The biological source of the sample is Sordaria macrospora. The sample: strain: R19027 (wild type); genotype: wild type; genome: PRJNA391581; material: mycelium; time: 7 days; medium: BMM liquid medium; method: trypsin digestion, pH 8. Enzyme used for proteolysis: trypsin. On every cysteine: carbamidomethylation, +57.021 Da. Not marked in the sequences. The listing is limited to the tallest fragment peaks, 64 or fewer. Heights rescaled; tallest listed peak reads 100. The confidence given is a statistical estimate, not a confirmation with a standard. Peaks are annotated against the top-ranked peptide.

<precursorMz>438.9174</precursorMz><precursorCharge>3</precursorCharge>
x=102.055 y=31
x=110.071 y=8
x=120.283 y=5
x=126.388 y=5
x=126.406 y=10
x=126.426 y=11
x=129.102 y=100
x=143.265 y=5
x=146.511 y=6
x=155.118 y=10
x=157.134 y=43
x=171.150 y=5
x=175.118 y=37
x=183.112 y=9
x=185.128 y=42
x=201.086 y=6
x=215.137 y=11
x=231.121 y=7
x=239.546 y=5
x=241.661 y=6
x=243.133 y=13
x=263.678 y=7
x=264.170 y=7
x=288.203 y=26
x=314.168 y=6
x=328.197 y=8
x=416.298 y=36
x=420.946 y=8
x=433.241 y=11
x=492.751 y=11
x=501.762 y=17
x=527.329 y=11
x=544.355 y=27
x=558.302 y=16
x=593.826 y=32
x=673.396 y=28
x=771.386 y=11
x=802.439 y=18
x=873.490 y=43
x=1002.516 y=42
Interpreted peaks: y1 +R = 175.118; y2 +I = 288.203; y3 +K = 416.298; y4 +Q = 544.355; y5 +E = 673.396; y6 +E = 802.439; y8 +EA = 1002.516; y8++ = 501.762; y9++ +L = 558.302; y10++ +A = 593.826; b7 = 771.386; y4-NH3 = 527.329; y4-NH3++ = 264.170; y5-H2O++ = 328.197; b2-NH3 = 183.112; precursor-NH3+++ = 433.241; internal AL-CO = 157.134; internal AL = 185.128; internal EA = 201.086; internal LE-CO = 215.137; internal LE = 243.133; internal ALE = 314.168; immonium E = 102.055
Candidate: KALEAEEQKIR
Estimated confidence: confident, 99%
Modified residues: none
Formula: C56H99N17O19
Monoisotopic mass: 1313.7303 Da
Error: +0.0 ppm
Cleavages seen: 9 of 10
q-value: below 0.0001
Species: Sordaria macrospora